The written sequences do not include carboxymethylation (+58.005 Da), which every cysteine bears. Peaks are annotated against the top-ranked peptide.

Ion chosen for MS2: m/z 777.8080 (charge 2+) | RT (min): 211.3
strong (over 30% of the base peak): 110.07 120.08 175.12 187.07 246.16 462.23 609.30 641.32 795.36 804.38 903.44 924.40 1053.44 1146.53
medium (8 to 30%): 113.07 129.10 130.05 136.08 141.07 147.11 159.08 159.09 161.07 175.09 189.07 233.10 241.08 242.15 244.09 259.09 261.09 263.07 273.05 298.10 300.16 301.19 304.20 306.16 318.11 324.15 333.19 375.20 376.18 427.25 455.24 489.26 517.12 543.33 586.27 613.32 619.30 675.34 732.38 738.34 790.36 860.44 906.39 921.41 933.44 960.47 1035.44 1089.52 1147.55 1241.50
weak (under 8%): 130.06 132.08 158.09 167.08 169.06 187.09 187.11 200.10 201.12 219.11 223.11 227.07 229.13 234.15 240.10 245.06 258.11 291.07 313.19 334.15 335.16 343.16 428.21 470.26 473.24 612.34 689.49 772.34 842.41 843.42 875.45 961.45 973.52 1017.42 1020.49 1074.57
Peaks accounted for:
147.11,y(1) +K
376.18,y(3) +ND
489.26,y(4) +I
675.34,y(5) +W
790.36,y(6) +D
921.41,y(7) +M
1020.49,y(8) +V
291.07,b(2) +EC
129.10,y(1)-18
273.05,b(2)-18
517.12,b(4)-18
263.07,a(2)
159.09,immonium W
Sequences that fit:
* ECEDVMDWINDK	0.90
Mods: only the fixed ones
Theoretical neutral mass: 1553.6014 Da
Precursor error: +0.0 ppm
Share of listed intensity explained: 9%
Backbone bonds with an ion: 8 of 11
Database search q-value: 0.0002
Measured neutral mass: 1553.601 Da
Order not fixed by the main ion series: E1-C2, E3-D4, N10-D11
Probable second peptide in the scan: AFVHWYVGEGMEEGEFSEAR, 3+, precursor 777.34. Ions: y(1) 175.12, b(2) 219.11, y(2) 246.16, y(3) 375.20, b(4) 455.24, y(4) 462.23, y(5) 609.30, b(5) 641.32, y(6) 738.34, y(7) 795.36, b(6) 804.38, y(8) 924.40, b(8) 960.47, y(9) 1053.44, b(9) 1089.52, b(10) 1146.53

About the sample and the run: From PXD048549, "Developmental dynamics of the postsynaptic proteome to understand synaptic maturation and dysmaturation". The study covers Callithrix jacchus and Mus musculus. Enzyme used for proteolysis: trypsin. Instrument: Q Exactive HF-X; fragmentation: HCD.